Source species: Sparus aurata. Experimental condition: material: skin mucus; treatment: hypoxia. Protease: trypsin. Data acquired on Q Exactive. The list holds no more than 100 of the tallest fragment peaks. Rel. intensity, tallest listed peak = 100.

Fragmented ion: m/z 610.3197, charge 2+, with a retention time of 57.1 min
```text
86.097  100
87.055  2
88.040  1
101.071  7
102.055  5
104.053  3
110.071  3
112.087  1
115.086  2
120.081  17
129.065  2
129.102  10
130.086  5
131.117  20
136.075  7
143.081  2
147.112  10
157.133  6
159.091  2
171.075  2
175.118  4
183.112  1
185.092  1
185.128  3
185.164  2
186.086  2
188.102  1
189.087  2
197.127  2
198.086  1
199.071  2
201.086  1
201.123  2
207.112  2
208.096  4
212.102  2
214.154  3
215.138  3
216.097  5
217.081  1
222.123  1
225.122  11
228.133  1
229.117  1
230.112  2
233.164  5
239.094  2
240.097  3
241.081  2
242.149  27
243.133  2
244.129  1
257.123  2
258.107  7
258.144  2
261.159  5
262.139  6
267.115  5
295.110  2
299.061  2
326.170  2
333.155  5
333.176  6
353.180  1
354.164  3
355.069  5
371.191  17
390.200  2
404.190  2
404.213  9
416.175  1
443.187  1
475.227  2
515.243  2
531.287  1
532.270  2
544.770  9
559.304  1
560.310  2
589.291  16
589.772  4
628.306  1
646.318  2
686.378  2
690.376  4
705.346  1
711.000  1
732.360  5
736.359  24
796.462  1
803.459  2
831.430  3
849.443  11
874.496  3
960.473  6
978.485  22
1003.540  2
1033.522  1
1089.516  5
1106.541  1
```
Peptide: IQEIFGQAADK (confidence 0.99)
Modified residues: none | Elemental formula: C54H86N14O18 | Observed mass: 1218.625 Da | Residues the ladder does not order: none
Identified fragments: immonium L/I (86.097); immonium D (88.040); immonium Q (101.071); immonium E (102.055); int(AA-CO) (115.086); immonium F (120.081); y1-H2O (129.102); y1-NH3 (130.086); int(AA) (143.081); y1 (147.112); int(GQ) (186.086); a2 (214.154); int(EI-CO) (215.138); b2-NH3 (225.122); int(QE-CO) (230.112); int(IF-CO) (233.164); int(QE-H2O) (240.097); b2 (242.149); int(EI) (243.133); y2-H2O (244.129); int(GQA) (257.123); int(QE) (258.107); int(IF) (261.159); y2 (262.139); int(FGQ) (333.155); y3 (333.176); b3-H2O (353.180); b3-NH3 (354.164); b3 (371.191); int(EIF) (390.200); int(FGQA) (404.190); y4 (404.213); y5-NH3 (515.243); y5 (532.270); y10-H2O 2+ (544.770); y6 (589.291); y7 (736.359); y8-H2O (831.430); y8 (849.443); y9-H2O (960.473); y9 (978.485); y10-NH3 (1089.516); y10 (1106.541)